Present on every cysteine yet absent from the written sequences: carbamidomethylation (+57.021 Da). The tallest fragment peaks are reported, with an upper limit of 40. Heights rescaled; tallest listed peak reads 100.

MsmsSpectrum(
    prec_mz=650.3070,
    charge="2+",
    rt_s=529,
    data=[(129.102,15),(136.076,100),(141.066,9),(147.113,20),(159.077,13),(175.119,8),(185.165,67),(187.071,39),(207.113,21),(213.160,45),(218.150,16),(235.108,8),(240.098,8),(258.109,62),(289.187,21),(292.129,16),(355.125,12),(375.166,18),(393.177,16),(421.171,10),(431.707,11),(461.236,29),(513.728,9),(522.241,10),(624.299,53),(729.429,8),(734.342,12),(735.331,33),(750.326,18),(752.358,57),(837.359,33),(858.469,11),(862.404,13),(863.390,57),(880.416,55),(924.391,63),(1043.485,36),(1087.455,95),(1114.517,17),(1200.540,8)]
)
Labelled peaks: y1 +R at 175.119; y6 at 750.326; y7 +S at 837.359; y8 +S at 924.391; y9 +Y at 1087.455; y10 +L at 1200.540; b2 +VL at 213.160; a2 at 185.165; immonium Y at 136.076
Call: VLYSSSEETER, 99%
Modifications: none
Calculated monoisotopic mass: 1298.5990 Da
Mass error: +0.3 ppm
Intensity explained: 38%
Bonds covered: 6 of 10
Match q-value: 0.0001
Observed mass: 1298.599 Da
Order taken from the database: S6-E10

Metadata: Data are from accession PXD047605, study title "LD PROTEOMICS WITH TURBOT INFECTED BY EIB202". Sampled organism(s): Scophthalmus maximus. Experimental condition: material: liver lipid droplets; time: 48 hours post-injection; treatment: PBS injection (control). Protein cleavage by trypsin. Which instrument and fragmentation? Q Exactive HF and HCD.